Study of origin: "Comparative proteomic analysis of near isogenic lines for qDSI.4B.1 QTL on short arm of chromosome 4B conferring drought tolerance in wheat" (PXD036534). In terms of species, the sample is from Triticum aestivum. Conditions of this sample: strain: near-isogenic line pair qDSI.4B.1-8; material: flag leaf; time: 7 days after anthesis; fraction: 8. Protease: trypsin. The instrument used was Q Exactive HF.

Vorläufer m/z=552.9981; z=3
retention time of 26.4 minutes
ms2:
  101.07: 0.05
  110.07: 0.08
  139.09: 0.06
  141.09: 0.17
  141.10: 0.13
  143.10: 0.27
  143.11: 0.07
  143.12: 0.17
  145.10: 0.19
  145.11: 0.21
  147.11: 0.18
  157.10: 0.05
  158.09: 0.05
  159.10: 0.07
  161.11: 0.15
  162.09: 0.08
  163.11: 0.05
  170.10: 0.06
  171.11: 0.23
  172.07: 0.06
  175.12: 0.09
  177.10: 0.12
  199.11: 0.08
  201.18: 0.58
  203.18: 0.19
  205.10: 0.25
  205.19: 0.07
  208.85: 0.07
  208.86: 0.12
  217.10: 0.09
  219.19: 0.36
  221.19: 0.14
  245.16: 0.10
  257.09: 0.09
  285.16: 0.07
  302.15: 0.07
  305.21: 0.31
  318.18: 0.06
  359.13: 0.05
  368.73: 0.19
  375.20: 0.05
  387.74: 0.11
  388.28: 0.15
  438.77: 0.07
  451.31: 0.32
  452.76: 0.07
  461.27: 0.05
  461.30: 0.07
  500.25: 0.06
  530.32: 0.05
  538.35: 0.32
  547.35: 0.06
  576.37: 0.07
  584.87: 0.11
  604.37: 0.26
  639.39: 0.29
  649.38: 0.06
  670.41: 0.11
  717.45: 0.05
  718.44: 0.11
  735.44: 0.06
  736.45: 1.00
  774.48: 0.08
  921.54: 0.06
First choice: FGLGNK[+304.2054]PTSK[+304.2054], high
Modifications: an iTRAQ 8-plex tag on K6 and an iTRAQ 8-plex tag on K10 | Molecular formula: C61[13C]14H125N19[15N]2O20 | Mass error: -5.8 ppm | Backbone bonds with an ion: 8 of 9 | Observed mass: 1655.972 Da | Residues whose order the peaks leave open: F1-G2
Ions assigned:
* 736.45 = y4
* 538.35 = y2
* 451.31 = y1
* 305.21 = whole tag
* 639.39 = y3
* 604.37 = internal GNK[+304.2054]
* 205.10 = b2
* 368.73 = y4^2
* 177.10 = a2
* 670.41 = y7^2
* 718.44 = y4-18
* 584.87 = y5^2
* 285.16 = internal LGN
* 452.76 = b6-17^2
* 318.18 = b3
* 921.54 = b6
* 717.45 = internal LGNK[+304.2054]
* 375.20 = b4
* 461.27 = b6^2